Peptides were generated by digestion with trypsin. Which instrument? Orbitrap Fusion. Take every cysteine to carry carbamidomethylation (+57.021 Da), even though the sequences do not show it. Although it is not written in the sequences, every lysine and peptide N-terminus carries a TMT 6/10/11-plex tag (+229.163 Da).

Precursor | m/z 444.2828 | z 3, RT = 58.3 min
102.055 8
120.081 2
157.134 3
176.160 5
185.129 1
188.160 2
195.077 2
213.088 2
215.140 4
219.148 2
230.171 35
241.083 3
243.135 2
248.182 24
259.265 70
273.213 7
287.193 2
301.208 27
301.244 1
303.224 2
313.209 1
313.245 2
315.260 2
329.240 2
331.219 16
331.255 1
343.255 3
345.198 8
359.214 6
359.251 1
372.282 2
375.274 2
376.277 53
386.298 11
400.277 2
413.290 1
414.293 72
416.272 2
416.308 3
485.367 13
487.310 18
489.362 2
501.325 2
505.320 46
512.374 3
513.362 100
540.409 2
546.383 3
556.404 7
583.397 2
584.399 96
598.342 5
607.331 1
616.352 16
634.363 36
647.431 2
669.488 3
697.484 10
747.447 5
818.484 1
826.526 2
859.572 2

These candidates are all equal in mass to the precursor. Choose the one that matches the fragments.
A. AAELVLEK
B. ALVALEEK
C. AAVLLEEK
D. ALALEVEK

The answer is B.

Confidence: confident, 99%
Peaks accounted for: y1 376.277, y2 505.320, y3 634.363, y4 747.447, y5 818.484, b1 301.208, b2 414.293, b3 513.362, b4 584.399, b5 697.484, b6 826.526, y1-NH3 359.251, y2-H2O 487.310, y3-H2O 616.352, a1 273.213, a2 386.298, a3 485.367, a4 556.404, a5 669.488, int AL-CO 157.134, int AL 185.129, int LE-CO 215.140, int LE 243.135, Imm-E 102.055, cleaved tag 230.171